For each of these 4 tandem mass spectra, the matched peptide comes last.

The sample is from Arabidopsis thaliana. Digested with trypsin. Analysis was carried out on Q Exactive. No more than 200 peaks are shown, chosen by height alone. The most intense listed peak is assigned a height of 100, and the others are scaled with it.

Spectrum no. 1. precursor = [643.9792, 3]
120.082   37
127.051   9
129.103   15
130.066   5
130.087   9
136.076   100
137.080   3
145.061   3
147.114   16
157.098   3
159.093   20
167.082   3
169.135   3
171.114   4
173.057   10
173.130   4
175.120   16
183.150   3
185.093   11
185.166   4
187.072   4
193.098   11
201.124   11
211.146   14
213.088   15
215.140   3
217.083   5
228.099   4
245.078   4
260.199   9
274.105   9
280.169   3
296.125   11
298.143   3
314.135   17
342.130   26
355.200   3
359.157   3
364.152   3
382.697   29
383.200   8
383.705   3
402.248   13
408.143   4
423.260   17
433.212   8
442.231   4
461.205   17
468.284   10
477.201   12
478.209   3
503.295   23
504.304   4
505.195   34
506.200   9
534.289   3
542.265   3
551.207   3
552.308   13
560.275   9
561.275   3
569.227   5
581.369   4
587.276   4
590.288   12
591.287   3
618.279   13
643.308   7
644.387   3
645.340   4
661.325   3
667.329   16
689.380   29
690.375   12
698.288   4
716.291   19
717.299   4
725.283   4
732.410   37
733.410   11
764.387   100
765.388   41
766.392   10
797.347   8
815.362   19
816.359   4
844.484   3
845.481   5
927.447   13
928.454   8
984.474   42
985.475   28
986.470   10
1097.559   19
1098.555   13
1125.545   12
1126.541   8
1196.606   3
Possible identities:
1. GDTPSEFVLGYPDEYIK	confident
Error: +5.9 ppm
Share of listed intensity explained: 68%
Ion assignments: 147.114 y1, 260.199 y2, 423.260 y3, 552.308 y4, 667.329 y5, 764.387 y6, 382.697 y6^2, 927.447 y7, 984.474 y8, 1097.559 y9, 173.057 b2, 274.105 b3, 129.103 y1-18, 130.087 y1-17, 534.289 y4-18, 569.227 b6-18, 716.291 b7-18, 815.362 b8-18, 145.061 a2, 157.098 int PS-28, 167.082 int PS-18, 171.114 int LG, 185.093 int PS, 213.088 int PD, 217.083 int DT, 245.078 int DE, 296.125 int DTP-18, 314.135 int DTP, 342.130 int PDE, 364.152 int SEF, 408.143 int DEY, 461.205 int PSEF, 505.195 int YPDE, 560.275 int PSEFV, 618.279 int PDEYI, 120.082 imm. F, 136.076 imm. Y, 137.080 imm. Y iso1, 383.200 y6^2 iso1, 383.705 y6^2 iso2, 506.200 int YPDE iso1, 561.275 int PSEFV iso1, 717.299 b7-18 iso1, 765.388 y6 iso1, 766.392 y6 iso2, 816.359 b8-18 iso1, 928.454 y7 iso1, 985.475 y8 iso1, 986.470 y8 iso2, 1098.555 y9 iso1

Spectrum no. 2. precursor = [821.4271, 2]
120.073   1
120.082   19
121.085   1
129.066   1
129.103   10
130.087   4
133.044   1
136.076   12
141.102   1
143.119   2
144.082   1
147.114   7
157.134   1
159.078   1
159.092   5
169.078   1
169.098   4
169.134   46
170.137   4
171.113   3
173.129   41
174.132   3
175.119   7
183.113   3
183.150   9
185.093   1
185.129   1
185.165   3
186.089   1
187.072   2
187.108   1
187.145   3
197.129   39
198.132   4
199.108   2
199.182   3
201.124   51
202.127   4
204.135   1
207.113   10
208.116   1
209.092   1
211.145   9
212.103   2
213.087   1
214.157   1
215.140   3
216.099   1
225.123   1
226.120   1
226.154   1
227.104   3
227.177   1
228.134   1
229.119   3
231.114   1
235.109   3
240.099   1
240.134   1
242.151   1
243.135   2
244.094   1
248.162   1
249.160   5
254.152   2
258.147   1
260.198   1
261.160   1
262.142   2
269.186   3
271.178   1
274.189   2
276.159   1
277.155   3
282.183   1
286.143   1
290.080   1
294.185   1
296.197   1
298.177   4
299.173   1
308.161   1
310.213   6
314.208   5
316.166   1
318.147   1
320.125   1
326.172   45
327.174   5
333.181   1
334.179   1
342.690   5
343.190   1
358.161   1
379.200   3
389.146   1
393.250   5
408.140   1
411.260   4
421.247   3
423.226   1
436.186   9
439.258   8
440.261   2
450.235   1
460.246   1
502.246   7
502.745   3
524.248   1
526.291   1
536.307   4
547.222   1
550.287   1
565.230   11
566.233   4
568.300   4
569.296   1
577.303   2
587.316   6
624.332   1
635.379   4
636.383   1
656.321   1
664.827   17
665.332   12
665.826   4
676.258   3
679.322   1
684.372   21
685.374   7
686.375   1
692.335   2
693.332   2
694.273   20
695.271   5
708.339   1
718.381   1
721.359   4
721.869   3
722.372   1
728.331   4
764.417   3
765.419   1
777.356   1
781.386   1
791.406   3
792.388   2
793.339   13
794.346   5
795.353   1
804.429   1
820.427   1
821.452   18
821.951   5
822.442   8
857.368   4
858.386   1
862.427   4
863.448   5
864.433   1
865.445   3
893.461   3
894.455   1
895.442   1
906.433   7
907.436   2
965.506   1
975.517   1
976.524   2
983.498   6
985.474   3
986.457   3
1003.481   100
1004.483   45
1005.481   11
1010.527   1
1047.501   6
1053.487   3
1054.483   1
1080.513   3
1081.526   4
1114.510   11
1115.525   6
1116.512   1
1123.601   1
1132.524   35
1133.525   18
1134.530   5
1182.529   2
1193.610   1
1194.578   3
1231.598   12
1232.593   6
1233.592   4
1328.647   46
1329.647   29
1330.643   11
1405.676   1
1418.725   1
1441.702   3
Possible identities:
1. SLLPVEPLVEEC[Carbamidomethyl]EK	confident
Error: +4.0 ppm
Share of listed intensity explained: 71%
Ion assignments: 147.114 y1, 276.159 y2, 436.186 y3, 565.230 y4, 694.273 y5, 793.339 y6, 906.433 y7, 1003.481 y8, 502.246 y8^2, 1132.524 y9, 1231.598 y10, 1328.647 y11, 664.827 y11^2, 1441.702 y12, 721.359 y12^2, 201.124 b2, 314.208 b3, 411.260 b4, 129.103 y1-18, 130.087 y1-17, 258.147 y2-18, 547.222 y4-18, 676.258 y5-18, 985.474 y8-18, 986.457 y8-17, 1114.510 y9-18, 656.321 y11-17^2, 183.113 b2-18, 296.197 b3-18, 393.250 b4-18, 173.129 a2, 169.134 int PV-28, 183.150 int LP-28, 197.129 int PV, 199.108 int EP-28, 199.182 int LL-28, 209.092 int EP-18, 211.145 int LP, 227.104 int EP, 227.177 int LL, 229.119 int VE, 290.080 int EC[Carbamidomethyl], 308.161 int PVE-18, 310.213 int LPV, 326.172 int PVE, 358.161 int VEE, 423.226 int PVEP, 439.258 int LPVE, 536.307 int PVEPL, 568.300 int PLVEE, 635.379 int PVEPLV, 728.331 int PLVEEC[Carbamidomethyl], 133.044 imm. C(cam), 170.137 int PV-28 iso1, 174.132 a2 iso1, 198.132 int PV iso1, 202.127 b2 iso1, 327.174 int PVE iso1, 440.261 int LPVE iso1, 502.745 y8^2 iso1, 566.233 y4 iso1, 636.383 int PVEPLV iso1, 665.332 y11^2 iso1, 695.271 y5 iso1, 794.346 y6 iso1, 795.353 y6 iso2, 907.436 y7 iso1, 1004.483 y8 iso1, 1005.481 y8 iso2, 1133.525 y9 iso1, 1134.530 y9 iso2, 1232.593 y10 iso1, 1233.592 y10 iso2, 1329.647 y11 iso1, 1330.643 y11 iso2

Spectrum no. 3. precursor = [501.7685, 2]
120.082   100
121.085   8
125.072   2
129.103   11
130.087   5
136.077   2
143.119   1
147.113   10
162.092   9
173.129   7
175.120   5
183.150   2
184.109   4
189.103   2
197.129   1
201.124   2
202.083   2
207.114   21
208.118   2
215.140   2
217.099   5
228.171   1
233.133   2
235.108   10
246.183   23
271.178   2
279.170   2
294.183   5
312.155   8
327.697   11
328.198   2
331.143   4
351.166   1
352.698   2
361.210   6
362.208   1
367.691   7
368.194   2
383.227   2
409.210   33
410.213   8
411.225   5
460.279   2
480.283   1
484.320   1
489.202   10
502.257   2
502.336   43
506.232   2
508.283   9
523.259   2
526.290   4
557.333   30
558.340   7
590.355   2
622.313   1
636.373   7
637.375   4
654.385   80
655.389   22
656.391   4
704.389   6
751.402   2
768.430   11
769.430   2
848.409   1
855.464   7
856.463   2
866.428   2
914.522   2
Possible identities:
1. FSNPPVDVK	confident
Error: +4.2 ppm
Share of listed intensity explained: 78%
Ion assignments: 147.113 y1, 246.183 y2, 361.210 y3, 460.279 y4, 557.333 y5, 279.170 y5^2, 654.385 y6, 327.697 y6^2, 768.430 y7, 855.464 y8, 235.108 b2, 129.103 y1-18, 130.087 y1-17, 228.171 y2-18, 636.373 y6-18, 751.402 y7-17, 217.099 b2-18, 331.143 b3-18, 207.114 a2, 197.129 int PV, 202.083 int SN, 294.183 int PPV, 312.155 int PVD, 409.210 int PPVD, 411.225 int PVDV, 508.283 int PPVDV, 120.082 imm. F, 121.085 imm. F iso1, 208.118 a2 iso1, 328.198 y6^2 iso1, 410.213 int PPVD iso1, 558.340 y5 iso1, 637.375 y6-18 iso1, 655.389 y6 iso1, 656.391 y6 iso2, 769.430 y7 iso1, 856.463 y8 iso1

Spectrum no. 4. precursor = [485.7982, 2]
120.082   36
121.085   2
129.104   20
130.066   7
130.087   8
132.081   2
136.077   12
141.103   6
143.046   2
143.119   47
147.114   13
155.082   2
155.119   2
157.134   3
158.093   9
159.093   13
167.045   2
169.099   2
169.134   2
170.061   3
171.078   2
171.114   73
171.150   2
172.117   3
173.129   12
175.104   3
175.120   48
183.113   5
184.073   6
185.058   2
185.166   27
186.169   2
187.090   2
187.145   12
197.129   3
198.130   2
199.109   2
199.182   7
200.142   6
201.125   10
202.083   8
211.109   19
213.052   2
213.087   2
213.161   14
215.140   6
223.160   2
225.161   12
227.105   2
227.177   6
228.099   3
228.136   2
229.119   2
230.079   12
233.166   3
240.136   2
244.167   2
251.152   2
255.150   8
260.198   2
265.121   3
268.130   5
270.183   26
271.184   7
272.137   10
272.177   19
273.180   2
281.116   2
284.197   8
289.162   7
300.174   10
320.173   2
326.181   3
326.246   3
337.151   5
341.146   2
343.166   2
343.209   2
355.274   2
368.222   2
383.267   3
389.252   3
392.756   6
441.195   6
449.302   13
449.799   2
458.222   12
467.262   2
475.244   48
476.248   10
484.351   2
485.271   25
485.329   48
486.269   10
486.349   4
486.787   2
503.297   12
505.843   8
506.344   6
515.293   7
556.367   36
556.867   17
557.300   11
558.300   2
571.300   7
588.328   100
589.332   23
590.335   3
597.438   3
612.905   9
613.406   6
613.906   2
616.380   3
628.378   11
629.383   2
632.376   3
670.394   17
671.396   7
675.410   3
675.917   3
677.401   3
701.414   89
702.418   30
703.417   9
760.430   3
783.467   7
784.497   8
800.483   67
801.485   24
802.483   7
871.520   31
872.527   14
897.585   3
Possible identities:
1. VAVILWNR	confident
Error: +6.0 ppm
Share of listed intensity explained: 57%
Ion assignments: 175.120 y1, 289.162 y2, 475.244 y3, 588.328 y4, 701.414 y5, 800.483 y6, 871.520 y7, 171.114 b2, 270.183 b3, 383.267 b4, 158.093 y1-17, 272.137 y2-17, 458.222 y3-17, 571.300 y4-17, 143.119 a2, 355.274 a4, 185.166 int VI-28, 199.182 int IL-28, 213.161 int VI, 227.177 int IL, 272.177 int LW-28, 284.197 int AVI, 300.174 int LW, 326.246 int VIL, 159.093 imm. W, 172.117 b2 iso1, 186.169 int VI-28 iso1, 271.184 b3 iso1, 273.180 int LW-28 iso1, 476.248 y3 iso1, 589.332 y4 iso1, 590.335 y4 iso2, 702.418 y5 iso1, 703.417 y5 iso2, 801.485 y6 iso1, 802.483 y6 iso2, 872.527 y7 iso1